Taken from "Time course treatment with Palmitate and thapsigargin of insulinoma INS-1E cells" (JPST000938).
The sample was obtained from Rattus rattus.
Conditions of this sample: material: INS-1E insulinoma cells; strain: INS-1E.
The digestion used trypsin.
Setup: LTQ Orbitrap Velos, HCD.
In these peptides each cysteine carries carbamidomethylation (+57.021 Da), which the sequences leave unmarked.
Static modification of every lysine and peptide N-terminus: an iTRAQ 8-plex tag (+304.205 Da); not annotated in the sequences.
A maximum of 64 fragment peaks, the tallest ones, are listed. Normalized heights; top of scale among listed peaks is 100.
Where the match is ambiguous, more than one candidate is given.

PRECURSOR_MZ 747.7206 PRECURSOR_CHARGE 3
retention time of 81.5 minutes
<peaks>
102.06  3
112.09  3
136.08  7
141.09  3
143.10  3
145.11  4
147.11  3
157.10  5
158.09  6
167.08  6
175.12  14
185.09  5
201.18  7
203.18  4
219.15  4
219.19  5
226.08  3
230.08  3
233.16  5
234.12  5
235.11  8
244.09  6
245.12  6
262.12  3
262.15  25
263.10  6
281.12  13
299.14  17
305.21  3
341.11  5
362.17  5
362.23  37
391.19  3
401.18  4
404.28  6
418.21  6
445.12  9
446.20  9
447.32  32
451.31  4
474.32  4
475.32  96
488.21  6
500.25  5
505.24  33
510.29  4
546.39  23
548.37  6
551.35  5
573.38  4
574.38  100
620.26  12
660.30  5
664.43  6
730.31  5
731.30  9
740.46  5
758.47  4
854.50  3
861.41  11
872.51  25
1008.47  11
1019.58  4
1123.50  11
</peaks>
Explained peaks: 574.38 (b3) | 475.32 (b2) | 362.23 (b1) | 505.24 (y4) | 447.32 (a2) | 262.15 (y2) | 872.51 (b6) | 546.39 (a3) | 299.14 (int. PSN) | 175.12 (y1) | 281.12 (int. PSN-H2O) | 620.26 (y5) | 861.41 (y7) | 1123.50 (y9) | 1008.47 (y8) | 446.20 (int. PSNF) | 731.30 (y6-NH3) | 235.11 (int. DF-CO) | 244.09 (int. QD) | 263.10 (int. DF) | 158.09 (y1-NH3) | 488.21 (y4-NH3) | 167.08 (int. PS-H2O) | 245.12 (y2-NH3) | 362.17 (int. FVD) | 185.09 (int. PS) | 234.12 (int. NF-CO) | 740.46 (b5-H2O) | 660.30 (int. PSNFVD) | 730.31 (y6-H2O) | 157.10 (int. PS-CO) | 1019.58 (b7) | 758.47 (b5) | 305.21 (cleaved tag) | 262.12 (int. NF) | 391.19 (y3) | 230.08 (int. DN) | 112.09 (imm(R-NH3)) | 854.50 (b6-H2O) | 102.06 (imm(E))
Peptide matches:
  GLVPSNFVDFIQDNESR (very high)
Calculated mass: 2240.1380 Da
Matched intensity: 83%
Precursor neutral mass: 2240.140 Da